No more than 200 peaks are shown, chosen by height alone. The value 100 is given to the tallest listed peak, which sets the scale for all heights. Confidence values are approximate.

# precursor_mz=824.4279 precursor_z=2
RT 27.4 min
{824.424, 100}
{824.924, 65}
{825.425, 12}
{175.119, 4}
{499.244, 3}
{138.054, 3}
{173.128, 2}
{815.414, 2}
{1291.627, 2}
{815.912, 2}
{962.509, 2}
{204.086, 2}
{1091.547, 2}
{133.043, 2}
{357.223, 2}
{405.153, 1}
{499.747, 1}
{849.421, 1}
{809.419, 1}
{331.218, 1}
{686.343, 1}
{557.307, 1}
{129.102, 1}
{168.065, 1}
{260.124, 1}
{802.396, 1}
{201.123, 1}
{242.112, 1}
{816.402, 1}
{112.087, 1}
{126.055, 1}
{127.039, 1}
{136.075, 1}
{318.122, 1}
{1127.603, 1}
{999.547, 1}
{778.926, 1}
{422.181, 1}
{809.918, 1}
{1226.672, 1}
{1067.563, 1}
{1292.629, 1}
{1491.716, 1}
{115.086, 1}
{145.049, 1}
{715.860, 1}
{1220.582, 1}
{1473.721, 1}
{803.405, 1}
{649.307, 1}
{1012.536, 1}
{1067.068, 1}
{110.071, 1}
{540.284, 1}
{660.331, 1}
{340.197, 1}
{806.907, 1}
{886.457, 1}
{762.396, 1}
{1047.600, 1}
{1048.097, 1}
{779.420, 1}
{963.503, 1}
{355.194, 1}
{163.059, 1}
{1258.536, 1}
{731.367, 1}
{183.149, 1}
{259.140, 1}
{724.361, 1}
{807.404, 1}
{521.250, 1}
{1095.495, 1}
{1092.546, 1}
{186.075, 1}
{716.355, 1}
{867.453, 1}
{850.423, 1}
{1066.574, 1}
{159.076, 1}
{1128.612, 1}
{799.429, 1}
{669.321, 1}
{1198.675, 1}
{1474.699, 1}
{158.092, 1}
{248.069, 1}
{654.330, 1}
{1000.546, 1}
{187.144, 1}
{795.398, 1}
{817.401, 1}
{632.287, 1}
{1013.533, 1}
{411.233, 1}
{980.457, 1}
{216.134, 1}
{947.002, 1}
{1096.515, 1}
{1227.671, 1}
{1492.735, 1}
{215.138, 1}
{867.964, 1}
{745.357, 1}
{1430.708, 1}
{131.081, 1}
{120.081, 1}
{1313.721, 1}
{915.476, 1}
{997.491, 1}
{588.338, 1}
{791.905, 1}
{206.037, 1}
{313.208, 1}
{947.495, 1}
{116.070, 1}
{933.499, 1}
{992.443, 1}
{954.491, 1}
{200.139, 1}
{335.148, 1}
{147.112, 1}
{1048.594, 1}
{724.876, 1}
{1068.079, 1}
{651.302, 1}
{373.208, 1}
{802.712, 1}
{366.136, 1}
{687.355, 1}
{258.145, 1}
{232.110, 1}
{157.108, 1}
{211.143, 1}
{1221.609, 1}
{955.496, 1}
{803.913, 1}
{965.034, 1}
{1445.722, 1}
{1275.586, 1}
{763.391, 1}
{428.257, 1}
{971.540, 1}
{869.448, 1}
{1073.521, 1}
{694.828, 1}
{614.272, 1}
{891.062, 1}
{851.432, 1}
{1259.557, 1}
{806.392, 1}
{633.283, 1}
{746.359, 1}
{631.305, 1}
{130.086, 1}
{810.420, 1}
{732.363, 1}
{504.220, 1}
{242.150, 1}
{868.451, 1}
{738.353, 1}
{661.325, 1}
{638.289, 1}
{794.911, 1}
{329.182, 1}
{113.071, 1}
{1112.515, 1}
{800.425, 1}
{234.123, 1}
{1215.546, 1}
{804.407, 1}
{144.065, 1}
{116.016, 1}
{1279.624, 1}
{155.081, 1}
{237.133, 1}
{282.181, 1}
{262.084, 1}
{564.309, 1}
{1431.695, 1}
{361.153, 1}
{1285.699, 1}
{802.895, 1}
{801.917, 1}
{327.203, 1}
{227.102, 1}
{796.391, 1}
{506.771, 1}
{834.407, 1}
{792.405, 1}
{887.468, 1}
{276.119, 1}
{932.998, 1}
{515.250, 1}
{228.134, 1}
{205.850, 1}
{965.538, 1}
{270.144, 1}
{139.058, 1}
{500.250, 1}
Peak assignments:
y1+ 175.119
y2+ 335.148
y3+ 422.181
y4+ 521.250
y5+ 649.307
y6+ 762.396
y7+ 849.421
y8+ 962.509
y9+ 1091.547
y10+ 1220.582
y11+ 1291.627
y12++ 724.361
b2+ 201.123
b3+ 357.223
b4+ 428.257
b5+ 557.307
b6+ 686.343
b7+ 799.429
b8+ 886.457
b9+ 999.547
b10+ 1127.603
b10++ 564.309
b11+ 1226.672
b12+ 1313.721
b13+ 1473.721
y1-H2O+ 157.108
y1-NH3+ 158.092
y2-NH3+ 318.122
y3-NH3+ 405.153
y4-NH3+ 504.220
y5-H2O+ 631.305
y5-NH3+ 632.287
y6-NH3+ 745.357
y12-NH3+ 1430.708
y12-NH3++ 715.860
b3-NH3+ 340.197
b4-NH3+ 411.233
b5-NH3+ 540.284
b6-NH3+ 669.321
a2+ 173.128
a11+ 1198.675
p-H2O++ 815.414
p++ 824.424
int(QV-CO) 200.139
int(QV) 228.134
int(IQ) 242.150
int(SC[+57.0215]) 248.069
int(SIQ) 329.182
imm. R-NH3 112.087
imm. C(cam) 133.043
y12-NH3++ iso1 716.355
y6-NH3+ iso1 746.359
b7+ iso1 800.425
p-H2O++ iso1 815.912
p++ iso1 824.924
p++ iso2 825.425
y7+ iso1 850.423
y7+ iso2 851.432
b8+ iso1 887.468
b9+ iso1 1000.546
y9+ iso1 1092.546
b10+ iso1 1128.612
b11+ iso1 1227.671
y11+ iso1 1292.629
Likeliest peptide: SLRAEELSIQVSC[+57.0215]R (confidence 0.99)
Mass error: +0.1 ppm; Matched intensity: 80%; Bond coverage: 12 of 13; Source protein: Lymphatic vessel endothelial hyaluronic acid receptor 1 (LYVE1, Q9Y5Y7); Organism: Homo sapiens; Neutral mass: 1646.841 Da; Residues whose order the peaks leave open: S1-L2

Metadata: Species: Homo sapiens. Sample details: material: urine; clinical group: healthy; extract: protein fraction (ultrafiltration retentate, digested); fraction: fraction 6; method: LC-MS/MS, Q Exactive. Fragmentation by HCD.